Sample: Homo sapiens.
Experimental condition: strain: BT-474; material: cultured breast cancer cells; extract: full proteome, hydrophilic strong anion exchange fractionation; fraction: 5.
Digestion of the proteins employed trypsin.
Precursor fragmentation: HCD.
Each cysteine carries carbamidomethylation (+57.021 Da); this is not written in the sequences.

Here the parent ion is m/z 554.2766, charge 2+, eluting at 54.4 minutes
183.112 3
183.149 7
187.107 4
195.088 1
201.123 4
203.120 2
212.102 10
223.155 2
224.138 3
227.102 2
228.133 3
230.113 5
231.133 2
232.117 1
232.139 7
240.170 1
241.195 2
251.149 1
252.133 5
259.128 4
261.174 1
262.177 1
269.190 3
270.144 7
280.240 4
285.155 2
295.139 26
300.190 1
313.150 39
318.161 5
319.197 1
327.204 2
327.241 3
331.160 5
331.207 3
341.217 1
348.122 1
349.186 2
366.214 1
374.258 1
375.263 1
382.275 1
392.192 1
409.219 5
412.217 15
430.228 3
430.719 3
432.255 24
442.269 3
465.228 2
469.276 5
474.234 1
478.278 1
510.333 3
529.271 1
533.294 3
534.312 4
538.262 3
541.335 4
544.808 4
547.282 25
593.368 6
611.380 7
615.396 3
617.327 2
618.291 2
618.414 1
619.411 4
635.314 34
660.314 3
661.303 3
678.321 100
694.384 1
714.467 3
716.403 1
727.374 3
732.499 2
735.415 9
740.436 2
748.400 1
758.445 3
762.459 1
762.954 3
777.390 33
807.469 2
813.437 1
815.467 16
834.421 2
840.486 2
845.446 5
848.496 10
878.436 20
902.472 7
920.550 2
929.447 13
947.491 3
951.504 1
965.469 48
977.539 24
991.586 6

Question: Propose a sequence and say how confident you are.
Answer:
1. (carb)-VSTVMDTVGR, 99%

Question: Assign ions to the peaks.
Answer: internal TV-H2O = 183.11 | internal TV = 201.12 | b2-H2O+ = 212.10 | b2+ = 230.11 | y2+ = 232.14 | b3-H2O+ = 313.15 | b3+ = 331.16 | y3+ = 331.21 | internal MDT = 348.12 | b4-H2O+ = 412.22 | b4+ = 430.23 | y8-H2O++ = 430.72 | y4+ = 432.26 | y9-H2O++ = 474.23 | y5-H2O+ = 529.27 | y5+ = 547.28 | y6-H2O+ = 660.31 | y6+ = 678.32 | y7+ = 777.39 | y8+ = 878.44 | y9+ = 965.47

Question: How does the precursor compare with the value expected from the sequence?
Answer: The error is -0.3 ppm, given a calculated m/z of 554.2768.

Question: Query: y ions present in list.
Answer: y2, y3, y4, y5, y6, y7, y8 and y9.